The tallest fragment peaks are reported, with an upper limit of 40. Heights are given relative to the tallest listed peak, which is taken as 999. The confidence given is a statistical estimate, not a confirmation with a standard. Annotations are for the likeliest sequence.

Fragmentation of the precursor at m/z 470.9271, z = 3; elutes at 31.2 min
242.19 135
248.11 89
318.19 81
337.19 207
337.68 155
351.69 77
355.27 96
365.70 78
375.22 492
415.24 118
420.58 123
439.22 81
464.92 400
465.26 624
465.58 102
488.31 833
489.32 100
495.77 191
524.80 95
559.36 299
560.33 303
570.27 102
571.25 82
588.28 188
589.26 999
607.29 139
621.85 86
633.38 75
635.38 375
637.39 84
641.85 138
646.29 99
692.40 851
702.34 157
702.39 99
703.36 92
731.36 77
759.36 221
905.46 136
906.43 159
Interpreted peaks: 589.26 = b5-17 | 692.40 = y6 | 488.31 = y4 | 465.26 = p-18(3+) M+1 | 375.22 = y3 | 464.92 = p-18(3+) | 635.38 = y5 | 560.33 = y10(2+) | 759.36 = b7-17 | 588.28 = b5-18 | 906.43 = b8-17 | 702.34 = b6-17 | 641.85 = y11(2+) | 905.46 = b8-18 | 242.19 = int IK | 355.27 = int IKL | 524.80 = y9(2+) | 318.19 = y5(2+)
Assignment: QYAKDIGFIKLD [0.99]
Modifications: none
Chemical formula: C66H103N15O19
Explained intensity: 71%
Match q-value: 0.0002
Taxon: Mus musculus
Measured neutral mass: 1409.759 Da
Order not shown by the fragments: K4-I6, K10-D12

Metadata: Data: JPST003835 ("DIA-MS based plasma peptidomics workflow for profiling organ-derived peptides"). Origin (species): Mus musculus. Experimental condition: material: liver; extract: endogenous peptide extract. No enzymatic digestion preceded the measurement of these peptides. Measurements were performed with timsTOF HT as the instrument.